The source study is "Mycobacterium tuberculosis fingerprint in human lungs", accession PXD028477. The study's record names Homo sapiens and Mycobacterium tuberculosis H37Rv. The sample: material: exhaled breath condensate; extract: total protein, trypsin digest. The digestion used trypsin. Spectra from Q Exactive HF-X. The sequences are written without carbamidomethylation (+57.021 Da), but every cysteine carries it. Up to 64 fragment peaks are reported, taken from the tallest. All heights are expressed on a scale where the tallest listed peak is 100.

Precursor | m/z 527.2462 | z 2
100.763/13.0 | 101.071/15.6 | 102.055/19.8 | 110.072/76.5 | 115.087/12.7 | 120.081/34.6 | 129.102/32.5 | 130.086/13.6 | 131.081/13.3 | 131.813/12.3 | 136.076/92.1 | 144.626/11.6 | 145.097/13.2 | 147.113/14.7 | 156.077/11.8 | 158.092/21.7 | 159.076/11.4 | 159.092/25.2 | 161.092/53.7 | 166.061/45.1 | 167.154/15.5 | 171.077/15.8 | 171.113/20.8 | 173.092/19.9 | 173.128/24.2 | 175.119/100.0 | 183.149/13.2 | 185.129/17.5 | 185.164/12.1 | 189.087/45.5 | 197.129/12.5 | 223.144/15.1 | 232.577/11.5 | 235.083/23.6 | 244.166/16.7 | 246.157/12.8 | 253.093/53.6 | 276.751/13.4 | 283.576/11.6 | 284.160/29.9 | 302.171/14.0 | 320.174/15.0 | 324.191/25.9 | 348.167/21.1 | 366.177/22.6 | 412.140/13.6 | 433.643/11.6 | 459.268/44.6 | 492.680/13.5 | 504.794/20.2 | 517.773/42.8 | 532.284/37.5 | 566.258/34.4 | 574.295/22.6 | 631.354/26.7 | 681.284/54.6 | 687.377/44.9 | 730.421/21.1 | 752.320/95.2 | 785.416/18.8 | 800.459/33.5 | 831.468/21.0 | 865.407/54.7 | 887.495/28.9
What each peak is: 175.119 (y1), 752.320 (y6), 865.407 (y7), 681.284 (y5), 161.092 (a2), 189.087 (b2), 120.081 (Imm-F), 566.258 (y4), 284.160 (b3-H2O), 158.092 (y1-NH3), 102.055 (Imm-E), 171.077 (b2-H2O), 302.171 (b3)
Possible identities:
1. TSLADEFDR [99%]
PTMs: none; Formula: C44H68N12O18; Theoretical neutral mass: 1052.4775 Da; Explained intensity: 32%; Cleavages seen: 5 of 8; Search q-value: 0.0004; Observed mass: 1052.478 Da